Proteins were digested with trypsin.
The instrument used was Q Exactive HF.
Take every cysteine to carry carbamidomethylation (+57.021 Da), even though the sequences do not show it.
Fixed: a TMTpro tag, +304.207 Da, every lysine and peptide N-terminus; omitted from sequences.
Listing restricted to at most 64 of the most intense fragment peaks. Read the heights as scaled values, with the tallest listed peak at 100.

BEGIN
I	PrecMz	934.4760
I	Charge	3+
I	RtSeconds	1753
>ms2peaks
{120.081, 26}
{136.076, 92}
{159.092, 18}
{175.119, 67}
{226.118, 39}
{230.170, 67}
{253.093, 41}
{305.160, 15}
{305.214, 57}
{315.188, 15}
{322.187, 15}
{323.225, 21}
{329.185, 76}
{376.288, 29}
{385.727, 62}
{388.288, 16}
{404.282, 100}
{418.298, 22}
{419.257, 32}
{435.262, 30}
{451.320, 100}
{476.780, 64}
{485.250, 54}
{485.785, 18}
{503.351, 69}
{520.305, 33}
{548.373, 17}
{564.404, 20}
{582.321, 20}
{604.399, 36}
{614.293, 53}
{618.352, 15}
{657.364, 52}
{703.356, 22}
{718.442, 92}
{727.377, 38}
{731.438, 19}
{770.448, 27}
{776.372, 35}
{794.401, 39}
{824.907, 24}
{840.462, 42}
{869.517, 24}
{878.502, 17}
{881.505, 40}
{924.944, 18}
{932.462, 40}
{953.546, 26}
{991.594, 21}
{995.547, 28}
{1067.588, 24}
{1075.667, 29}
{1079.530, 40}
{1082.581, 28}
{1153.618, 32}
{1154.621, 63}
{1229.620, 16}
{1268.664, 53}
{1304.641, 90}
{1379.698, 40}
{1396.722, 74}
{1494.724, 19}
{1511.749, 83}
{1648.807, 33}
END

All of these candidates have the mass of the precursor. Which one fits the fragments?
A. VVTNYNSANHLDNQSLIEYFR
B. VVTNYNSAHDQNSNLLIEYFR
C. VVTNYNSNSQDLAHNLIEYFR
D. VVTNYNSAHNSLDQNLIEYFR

Option B.

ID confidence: firm
Marked peaks: 175.12 y1, 322.19 y2, 485.25 y3, 614.29 y4, 727.38 y5, 840.46 y6, 953.55 y7, 1067.59 y8, 1154.62 y9, 1268.66 y10, 1396.72 y11, 1511.75 y12, 1648.81 y13, 824.91 y13^2+, 404.28 b1, 503.35 b2, 604.40 b3, 718.44 b4, 881.51 b5, 995.55 b6, 1082.58 b7, 1153.62 b8, 703.36 b10^2+, 924.94 b14^2+, 305.16 y2-NH3, 1379.70 y11-NH3, 1494.72 y12-NH3, 376.29 a1, 253.09 int(HD), 120.08 Imm-F, 136.08 Imm-Y, 305.21 cleaved tag